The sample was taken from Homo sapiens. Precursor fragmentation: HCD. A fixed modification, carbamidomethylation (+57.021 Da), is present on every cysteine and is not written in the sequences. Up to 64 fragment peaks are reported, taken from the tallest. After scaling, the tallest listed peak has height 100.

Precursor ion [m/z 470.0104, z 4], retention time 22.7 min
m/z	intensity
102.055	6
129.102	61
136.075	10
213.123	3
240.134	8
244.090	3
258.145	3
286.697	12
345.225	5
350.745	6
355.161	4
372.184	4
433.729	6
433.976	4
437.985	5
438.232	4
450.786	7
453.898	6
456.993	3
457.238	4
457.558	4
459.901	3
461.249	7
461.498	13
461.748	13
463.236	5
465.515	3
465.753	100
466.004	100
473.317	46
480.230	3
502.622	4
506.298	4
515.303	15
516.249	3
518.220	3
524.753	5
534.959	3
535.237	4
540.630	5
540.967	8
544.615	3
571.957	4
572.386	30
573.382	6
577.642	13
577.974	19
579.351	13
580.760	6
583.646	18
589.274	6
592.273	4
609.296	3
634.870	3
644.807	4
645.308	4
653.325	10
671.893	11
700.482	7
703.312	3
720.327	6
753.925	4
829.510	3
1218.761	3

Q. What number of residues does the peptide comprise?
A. 16 amino acid residues.

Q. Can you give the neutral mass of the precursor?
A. Using (m/z − 1.00728) × 4, the mass is 1876.012 Da.

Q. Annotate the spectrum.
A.
473.317	y4
572.386	y5 +V
286.697	y5^2
700.482	y6 +K
350.745	y6^2
829.510	y7 +E
450.786	y8^2 +A
515.303	y9^2 +E
579.351	y10^2 +K
671.893	y12^2 +GQ
502.622	y13^3 +Y
540.630	y14^3 +N
583.646	y15^3 +E
437.985	y15^4
258.145	b2 +KE
372.184	b3 +N
592.273	b5 +YG
720.327	b6 +Q
524.753	b9^2 +KEA
589.274	b10^2 +E
653.325	b11^2 +K
544.615	b14^3 +VAR
577.642	b15^3 +V
129.102	y1-H2O
506.298	y9-H2O^2
634.870	y11-NH3^2
240.134	b2-H2O
355.161	b3-NH3
518.220	b4-NH3
703.312	b6-NH3
480.230	b8-H2O^2
516.249	b9-NH3^2
580.760	b10-NH3^2
644.807	b11-NH3^2
465.515	p-H2O^4
465.753	p-NH3^4
244.090	internal-EN
457.238	internal-QKEA
102.055	immonium E
136.075	immonium Y
438.232	y15^4 isotope
466.004	p-NH3^4 isotope
540.967	y14^3 isotope
577.974	b15^3 isotope
645.308	b11-NH3^2 isotope

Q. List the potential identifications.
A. KENYGQKEAEKVARVK
How sure: almost certain, 99%